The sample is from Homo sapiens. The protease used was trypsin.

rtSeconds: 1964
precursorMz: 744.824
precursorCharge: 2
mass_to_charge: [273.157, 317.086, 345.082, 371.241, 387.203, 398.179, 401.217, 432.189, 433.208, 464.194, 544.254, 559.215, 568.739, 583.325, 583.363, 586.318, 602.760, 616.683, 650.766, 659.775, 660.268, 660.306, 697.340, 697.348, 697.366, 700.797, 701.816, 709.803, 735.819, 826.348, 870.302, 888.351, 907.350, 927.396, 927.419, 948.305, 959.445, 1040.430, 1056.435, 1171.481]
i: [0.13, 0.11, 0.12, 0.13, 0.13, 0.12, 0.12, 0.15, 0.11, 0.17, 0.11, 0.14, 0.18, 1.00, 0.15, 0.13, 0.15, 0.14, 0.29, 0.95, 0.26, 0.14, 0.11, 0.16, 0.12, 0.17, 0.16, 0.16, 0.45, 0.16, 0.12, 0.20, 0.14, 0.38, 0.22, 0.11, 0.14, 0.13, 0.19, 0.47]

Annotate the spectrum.
371.24 (y3+), 583.33 (y5+), 826.35 (y6+), 927.40 (y7+), 464.19 (y7++), 1056.44 (y8+), 1171.48 (y9+), 659.78 (y10++), 433.21 (b4+), 650.77 (y10-H2O++), 700.80 (y11-NH3++), 735.82 (parent-H2O++), 345.08 (internal TY(+79.97))

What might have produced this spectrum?
AVFDETY(+79.97)PDPVR (confidence 99%)

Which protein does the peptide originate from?
Alanine--tRNA ligase, cytoplasmic (AARS1, P49588), residues 684 to 695.

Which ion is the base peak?
For m/z 583.325, the assignment is y5+: the last 5 residues (PDPVR), charge 1+.